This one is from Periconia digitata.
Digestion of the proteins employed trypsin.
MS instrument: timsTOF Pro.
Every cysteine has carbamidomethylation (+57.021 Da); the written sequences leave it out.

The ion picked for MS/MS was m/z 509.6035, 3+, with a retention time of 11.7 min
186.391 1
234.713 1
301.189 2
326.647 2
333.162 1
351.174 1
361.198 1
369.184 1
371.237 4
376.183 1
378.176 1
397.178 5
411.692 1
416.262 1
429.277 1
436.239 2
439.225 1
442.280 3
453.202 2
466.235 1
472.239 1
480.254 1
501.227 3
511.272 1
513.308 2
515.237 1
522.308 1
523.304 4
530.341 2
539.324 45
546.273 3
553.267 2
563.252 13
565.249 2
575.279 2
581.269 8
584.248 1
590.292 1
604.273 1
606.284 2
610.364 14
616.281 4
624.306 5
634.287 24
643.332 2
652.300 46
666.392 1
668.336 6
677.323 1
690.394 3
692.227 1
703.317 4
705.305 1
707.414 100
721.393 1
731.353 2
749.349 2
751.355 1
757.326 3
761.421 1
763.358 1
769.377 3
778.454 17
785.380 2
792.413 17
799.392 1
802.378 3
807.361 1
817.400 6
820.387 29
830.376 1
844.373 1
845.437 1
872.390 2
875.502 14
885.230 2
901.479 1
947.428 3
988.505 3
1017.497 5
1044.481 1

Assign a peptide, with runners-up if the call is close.
HSTAPSAPAPAPAPVR
Reliability: confident

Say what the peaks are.
371.237 y3 +PVR, 442.280 y4 +A, 539.324 y5 +P, 610.364 y6 +A, 707.414 y7 +P, 778.454 y8 +A, 875.502 y9 +P, 397.178 b4, 581.269 b6 +PS, 652.300 b7 +A, 326.647 b7 2+, 749.349 b8 +P, 820.387 b9 +A, 522.308 y5-NH3, 690.394 y7-NH3, 761.421 y8-NH3, 643.332 y14-NH3 2+, 563.252 b6-H2O, 634.287 b7-H2O, 731.353 b8-H2O, 802.378 b9-H2O, 369.184 a4, 553.267 a6, 624.306 a7

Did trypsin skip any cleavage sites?
There are none.

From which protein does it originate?
Translation initiation factor 5A-like N-terminal domain-containing protein (PDIGIT_LOCUS13997, A0A9W4UTE0), residues 322 to 337.

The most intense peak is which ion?
That peak, m/z 707.414, is y7: the last 7 residues (PAPAPVR), charge 1+.